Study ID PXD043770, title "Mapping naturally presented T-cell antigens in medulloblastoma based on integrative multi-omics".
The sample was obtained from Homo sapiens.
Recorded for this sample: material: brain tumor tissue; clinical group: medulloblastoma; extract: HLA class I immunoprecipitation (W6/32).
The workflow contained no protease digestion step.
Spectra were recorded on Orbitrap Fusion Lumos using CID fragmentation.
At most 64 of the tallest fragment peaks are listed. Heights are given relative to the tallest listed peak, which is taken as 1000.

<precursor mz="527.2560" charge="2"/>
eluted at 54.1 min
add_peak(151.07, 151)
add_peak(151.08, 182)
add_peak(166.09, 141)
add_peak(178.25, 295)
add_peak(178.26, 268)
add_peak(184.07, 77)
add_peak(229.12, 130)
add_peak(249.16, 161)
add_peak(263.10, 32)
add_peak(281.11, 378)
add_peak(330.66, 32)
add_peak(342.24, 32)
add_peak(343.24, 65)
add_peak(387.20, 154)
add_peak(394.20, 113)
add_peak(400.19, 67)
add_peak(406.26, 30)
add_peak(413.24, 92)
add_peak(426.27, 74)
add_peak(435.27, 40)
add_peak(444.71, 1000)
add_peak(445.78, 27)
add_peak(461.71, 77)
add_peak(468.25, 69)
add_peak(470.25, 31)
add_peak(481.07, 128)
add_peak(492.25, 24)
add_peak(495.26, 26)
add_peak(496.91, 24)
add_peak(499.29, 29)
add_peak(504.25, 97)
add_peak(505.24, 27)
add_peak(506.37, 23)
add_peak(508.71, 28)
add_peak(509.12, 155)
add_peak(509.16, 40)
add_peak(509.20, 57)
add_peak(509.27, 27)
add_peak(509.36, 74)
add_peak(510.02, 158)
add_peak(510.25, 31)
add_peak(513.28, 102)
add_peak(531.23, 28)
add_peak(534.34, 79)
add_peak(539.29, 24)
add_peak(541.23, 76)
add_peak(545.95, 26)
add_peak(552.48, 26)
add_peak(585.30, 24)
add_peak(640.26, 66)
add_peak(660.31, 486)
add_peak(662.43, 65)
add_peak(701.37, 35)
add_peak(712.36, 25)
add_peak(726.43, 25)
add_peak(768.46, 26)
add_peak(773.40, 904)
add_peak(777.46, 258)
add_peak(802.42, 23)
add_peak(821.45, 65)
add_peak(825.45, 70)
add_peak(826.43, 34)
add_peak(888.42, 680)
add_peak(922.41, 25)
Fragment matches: 166.09 -> y(1); 229.12 -> int(DI); 263.10 -> y(2)-H2O; 281.11 -> y(2); 330.66 -> b(6)^2; 387.20 -> b(7)^2; 394.20 -> y(3); 400.19 -> b(4); 444.71 -> b(8)^2; 495.26 -> p-CH4SO^2; 513.28 -> b(5); 541.23 -> y(4); 660.31 -> b(6); 773.40 -> b(7); 888.42 -> b(8)
Rank 1: GRADIM(+15.99)IDF
Est. probability: 99%
Runners-up: none
Mods: oxidation on M6 | Elemental formula: C45H72N12O15S | Mass error: +1.3 ppm | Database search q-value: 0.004 | Organism: Homo sapiens | Observed mass: 1052.497 Da